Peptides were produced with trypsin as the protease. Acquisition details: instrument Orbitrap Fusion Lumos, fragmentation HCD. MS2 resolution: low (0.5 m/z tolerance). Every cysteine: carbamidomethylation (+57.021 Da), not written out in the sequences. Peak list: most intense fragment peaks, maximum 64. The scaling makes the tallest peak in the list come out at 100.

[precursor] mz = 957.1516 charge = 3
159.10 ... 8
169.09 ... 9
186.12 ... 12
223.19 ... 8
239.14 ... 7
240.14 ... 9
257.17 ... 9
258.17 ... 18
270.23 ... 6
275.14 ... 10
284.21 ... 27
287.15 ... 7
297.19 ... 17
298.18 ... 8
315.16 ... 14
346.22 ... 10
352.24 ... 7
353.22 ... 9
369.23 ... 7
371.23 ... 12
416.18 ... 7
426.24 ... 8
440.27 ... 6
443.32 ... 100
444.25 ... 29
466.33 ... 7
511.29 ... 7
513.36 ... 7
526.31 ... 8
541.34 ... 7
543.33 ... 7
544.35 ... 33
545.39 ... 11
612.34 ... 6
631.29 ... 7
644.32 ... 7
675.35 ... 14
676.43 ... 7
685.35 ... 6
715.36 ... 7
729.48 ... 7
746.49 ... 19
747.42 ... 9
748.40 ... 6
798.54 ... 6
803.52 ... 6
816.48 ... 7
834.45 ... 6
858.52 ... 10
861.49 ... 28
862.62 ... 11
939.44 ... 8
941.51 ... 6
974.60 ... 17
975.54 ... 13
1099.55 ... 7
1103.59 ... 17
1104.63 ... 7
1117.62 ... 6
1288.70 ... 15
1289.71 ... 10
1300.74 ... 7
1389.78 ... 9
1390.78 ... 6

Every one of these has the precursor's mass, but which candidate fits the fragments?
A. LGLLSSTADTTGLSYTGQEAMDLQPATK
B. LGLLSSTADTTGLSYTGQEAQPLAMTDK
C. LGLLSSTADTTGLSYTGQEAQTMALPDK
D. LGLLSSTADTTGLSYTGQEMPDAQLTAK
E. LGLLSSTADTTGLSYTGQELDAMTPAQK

The answer is E, LGLLSSTADTTGLSYTGQELDAMTPAQK. How many b and y ions match? 11 for A, 9 for B, 10 for C, 11 for D and 16 for E.

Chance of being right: 0.98
Explained peaks: y2 at 275.14, y3 at 346.22, y4 at 443.32, y5 at 544.35, y6 at 675.35, y7 at 746.49, y8 at 861.49, y9 at 974.60, y10 at 1103.59, y12 at 1288.70, y13 at 1389.78, b3 at 284.21, b9 at 858.52, b12 at 1117.62, y2-H2O at 257.17, y2-NH3 at 258.17, y4-NH3 at 426.24, y5-H2O at 526.31, y7-NH3 at 729.48, b5-H2O at 466.33, b10-H2O at 941.51, y4 isotope at 444.25, y5 isotope at 545.39, y6 isotope at 676.43, y7 isotope at 747.42, y8 isotope at 862.62, y9 isotope at 975.54, y10 isotope at 1104.63, y12 isotope at 1289.71, y13 isotope at 1390.78